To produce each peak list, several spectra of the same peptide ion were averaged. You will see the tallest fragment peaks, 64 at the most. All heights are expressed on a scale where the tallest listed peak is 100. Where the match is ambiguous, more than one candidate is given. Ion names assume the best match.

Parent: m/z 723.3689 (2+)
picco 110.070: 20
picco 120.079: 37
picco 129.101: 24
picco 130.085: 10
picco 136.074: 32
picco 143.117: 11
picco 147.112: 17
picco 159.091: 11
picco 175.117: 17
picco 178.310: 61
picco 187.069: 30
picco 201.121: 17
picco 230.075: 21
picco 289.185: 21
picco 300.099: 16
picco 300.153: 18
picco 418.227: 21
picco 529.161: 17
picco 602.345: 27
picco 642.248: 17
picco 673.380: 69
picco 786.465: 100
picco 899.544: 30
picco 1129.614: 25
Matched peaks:
- y1+ +K, 147.112
- y3+ +AA, 289.185
- y4+ +E, 418.227
- y6+ +AI, 602.345
- y7+ +A, 673.380
- y8+ +I, 786.465
- y9+ +I, 899.544
- b2+ +EG, 187.069
- y1-H2O+, 129.101
- y1-NH3+, 130.085
- y2-NH3+, 201.121
- b3-H2O+, 300.099
- b5-H2O+, 529.161
- b6-H2O+, 642.248
- internal N[Deamidated]N, 230.075
ID: EGMN[Deamidated]NIIAAIEAAK (uncertain); EGMNN[Deamidated]IIAAIEAAK (uncertain)
Protein: DNA-binding transcriptional activator EvgA (evgA, P0ACZ4)
Position in protein: 104-117
Species: Escherichia coli

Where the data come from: The sample derives from Escherichia coli. These are HCD spectra.